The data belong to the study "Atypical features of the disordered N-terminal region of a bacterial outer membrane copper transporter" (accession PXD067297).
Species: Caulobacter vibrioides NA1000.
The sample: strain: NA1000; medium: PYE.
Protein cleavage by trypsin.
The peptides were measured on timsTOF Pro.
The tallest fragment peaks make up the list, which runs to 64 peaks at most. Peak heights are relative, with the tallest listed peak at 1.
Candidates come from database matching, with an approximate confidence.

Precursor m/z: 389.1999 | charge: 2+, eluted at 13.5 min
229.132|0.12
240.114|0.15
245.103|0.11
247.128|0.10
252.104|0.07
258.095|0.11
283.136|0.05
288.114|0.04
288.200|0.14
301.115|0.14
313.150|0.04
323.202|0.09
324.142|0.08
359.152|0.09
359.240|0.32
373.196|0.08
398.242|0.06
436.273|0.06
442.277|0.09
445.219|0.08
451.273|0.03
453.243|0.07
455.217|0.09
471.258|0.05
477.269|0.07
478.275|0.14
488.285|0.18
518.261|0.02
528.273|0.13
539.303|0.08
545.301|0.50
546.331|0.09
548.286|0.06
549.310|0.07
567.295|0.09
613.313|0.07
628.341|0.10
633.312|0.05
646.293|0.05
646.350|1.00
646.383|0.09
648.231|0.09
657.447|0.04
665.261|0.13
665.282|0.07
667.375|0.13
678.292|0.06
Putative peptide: MTGEALR, confident
Modifications: none; Calculated mass: 776.3851 Da; Mass error: +0.2 ppm; Share of listed intensity explained: 45%; Bonds covered: 5 of 6; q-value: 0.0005; Protein: Acetyltransferase (CCNA_00407, A0A0H3C5T4); Order taken from the database: L6-R7
Peak annotations: y2 288.200 | int(TGEA) 359.152 | y3 359.240 | y4-NH3 471.258 | y4 488.285 | y5-NH3 528.273 | y5 545.301 | y6-H2O 628.341 | y6 646.350